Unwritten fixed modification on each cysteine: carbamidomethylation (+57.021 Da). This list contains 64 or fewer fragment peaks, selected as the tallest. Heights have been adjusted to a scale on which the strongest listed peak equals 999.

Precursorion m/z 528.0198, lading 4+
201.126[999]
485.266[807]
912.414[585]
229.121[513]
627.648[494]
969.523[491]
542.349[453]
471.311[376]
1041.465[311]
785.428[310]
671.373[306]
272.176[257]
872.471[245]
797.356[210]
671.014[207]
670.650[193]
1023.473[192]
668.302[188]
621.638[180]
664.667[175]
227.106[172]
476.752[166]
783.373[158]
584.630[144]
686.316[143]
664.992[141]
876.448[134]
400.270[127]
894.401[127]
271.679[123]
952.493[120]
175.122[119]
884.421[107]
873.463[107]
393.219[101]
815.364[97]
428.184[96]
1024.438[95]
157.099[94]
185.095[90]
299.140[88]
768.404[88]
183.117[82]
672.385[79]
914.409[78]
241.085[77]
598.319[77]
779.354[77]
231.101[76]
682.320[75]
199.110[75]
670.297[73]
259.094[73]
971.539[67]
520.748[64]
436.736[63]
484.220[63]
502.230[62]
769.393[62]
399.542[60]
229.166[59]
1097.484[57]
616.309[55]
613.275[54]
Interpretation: VEETDRPSPEPSNEAAKPR (99%)
PTMs: none | Elemental formula: C87H141N27O34 | Intensity explained: 63% | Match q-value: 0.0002 | Protein match: Opioid growth factor receptor-like protein 1 (OGFRL1, Q5TC84) | Protein's organism: Homo sapiens | Precursor neutral mass: 2108.050 Da | Peptide ends: one end was not made by the enzyme
Fragment annotation: 157.099: internal PS-CO | 175.122: y1 | 185.095: internal PS | 199.110: internal PE-CO | 201.126: a2 | 227.106: internal PE | 229.121: b2 | 231.101: internal ET | 241.085: internal EE-H2O | 259.094: internal EE | 271.679: y5++ | 272.176: y2 | 299.140: internal PSN | 393.219: y7++ | 400.270: y3 | 428.184: internal EPSN | 436.736: y8++ | 471.311: y4 | 476.752: y9-NH3++ | 485.266: y9++ | 502.230: internal ETDR | 542.349: y5 | 584.630: y16+++ | 598.319: y11++ | 627.648: y17+++ | 670.650: y18+++ | 768.404: y14++ | 785.428: y7 | 872.471: y8 | 876.448: y16++ | 914.409: b8 | 952.493: y9-NH3 | 969.523: y9

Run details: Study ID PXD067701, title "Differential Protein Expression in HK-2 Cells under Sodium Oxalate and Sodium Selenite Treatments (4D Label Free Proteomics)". This one is from Homo sapiens. The sample: strain: HK-2; material: cells; treatment: sodium oxalate. Digestion enzyme: trypsin. Fragmentation by HCD; spectra measured on Q Exactive.